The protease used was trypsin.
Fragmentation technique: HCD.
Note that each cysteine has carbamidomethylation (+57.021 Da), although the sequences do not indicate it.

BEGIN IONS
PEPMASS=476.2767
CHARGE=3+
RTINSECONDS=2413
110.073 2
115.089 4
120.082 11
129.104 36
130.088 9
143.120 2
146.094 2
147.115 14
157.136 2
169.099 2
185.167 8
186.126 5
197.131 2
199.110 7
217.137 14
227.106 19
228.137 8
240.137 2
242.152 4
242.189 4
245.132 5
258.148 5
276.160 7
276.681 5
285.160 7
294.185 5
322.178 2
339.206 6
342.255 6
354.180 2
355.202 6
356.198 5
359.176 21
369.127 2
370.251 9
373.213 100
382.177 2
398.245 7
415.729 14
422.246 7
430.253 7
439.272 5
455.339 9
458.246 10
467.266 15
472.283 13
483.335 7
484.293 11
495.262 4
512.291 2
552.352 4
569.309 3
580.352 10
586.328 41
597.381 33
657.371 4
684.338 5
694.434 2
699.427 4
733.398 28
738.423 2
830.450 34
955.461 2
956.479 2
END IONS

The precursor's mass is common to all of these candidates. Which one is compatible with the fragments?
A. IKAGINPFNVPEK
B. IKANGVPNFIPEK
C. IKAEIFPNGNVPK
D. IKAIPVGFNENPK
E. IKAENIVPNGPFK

The answer is A, IKAGINPFNVPEK. b and y ions matched: 14 for A, 6 for B, 3 for C, 3 for D and 4 for E.

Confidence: confident, 99%
Assigned peaks: 147.115 = y1, 276.160 = y2, 373.213 = y3, 472.283 = y4, 586.328 = y5, 733.398 = y6, 830.450 = y7, 415.729 = y7 2+, 657.371 = y12 2+, 242.189 = b2, 370.251 = b4, 483.335 = b5, 597.381 = b6, 694.434 = b7, 129.104 = y1-H2O, 130.088 = y1-NH3, 258.148 = y2-H2O, 355.202 = y3-H2O, 580.352 = b6-NH3, 339.206 = b7-NH3 2+, 342.255 = a4, 455.339 = a5, 197.131 = int VP, 199.110 = int PE-CO, 217.137 = int PF-CO, 227.106 = int PE, 228.137 = int IN, 242.152 = int AGI, 245.132 = int PF, 285.160 = int GIN, 356.198 = int AGIN, 359.176 = int NPF, 458.246 = int PFNV, 120.082 = imm(F)